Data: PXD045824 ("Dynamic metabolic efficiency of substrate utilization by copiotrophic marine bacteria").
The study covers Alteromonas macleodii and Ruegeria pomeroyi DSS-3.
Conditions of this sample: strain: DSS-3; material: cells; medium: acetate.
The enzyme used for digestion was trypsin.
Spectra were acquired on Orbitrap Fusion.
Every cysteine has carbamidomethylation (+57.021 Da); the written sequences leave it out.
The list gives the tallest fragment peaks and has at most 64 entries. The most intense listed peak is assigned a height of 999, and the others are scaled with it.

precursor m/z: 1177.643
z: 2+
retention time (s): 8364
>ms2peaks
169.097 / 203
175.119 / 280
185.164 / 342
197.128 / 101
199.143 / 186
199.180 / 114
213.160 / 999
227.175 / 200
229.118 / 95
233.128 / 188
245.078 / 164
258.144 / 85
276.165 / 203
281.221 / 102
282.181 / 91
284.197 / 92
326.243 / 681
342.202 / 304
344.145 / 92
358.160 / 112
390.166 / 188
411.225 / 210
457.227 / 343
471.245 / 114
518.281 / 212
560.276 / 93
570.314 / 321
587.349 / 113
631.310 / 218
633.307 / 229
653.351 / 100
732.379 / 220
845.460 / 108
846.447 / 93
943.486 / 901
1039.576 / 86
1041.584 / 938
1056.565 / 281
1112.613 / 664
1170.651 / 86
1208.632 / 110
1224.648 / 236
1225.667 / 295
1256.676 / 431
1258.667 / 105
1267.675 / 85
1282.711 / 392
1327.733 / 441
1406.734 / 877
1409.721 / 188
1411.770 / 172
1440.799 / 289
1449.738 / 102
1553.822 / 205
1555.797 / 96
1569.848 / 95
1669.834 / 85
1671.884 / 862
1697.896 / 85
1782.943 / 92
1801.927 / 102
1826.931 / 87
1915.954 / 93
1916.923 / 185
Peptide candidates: {"VLLLDEPYEGLAPVIVDEIEK": "near certain, 99%"}
Annotated peaks:
ion	m/z
a2	185.164
b2	213.160
y2-H2O	258.144
LAP internal	282.181
b3	326.243
LLD internal	342.202
VDE internal	344.145
LDE internal	358.160
EPY internal	390.166
IVDE internal	457.227
LLDE internal	471.245
y4	518.281
PYEGLA internal	631.310
y5	633.307
PVIVDE internal	653.351
y6	732.379
y7	845.460
y9	1041.584
y10	1112.613
b11-H2O	1224.648
y12	1282.711
y13	1411.770
y15	1671.884
y17	1915.954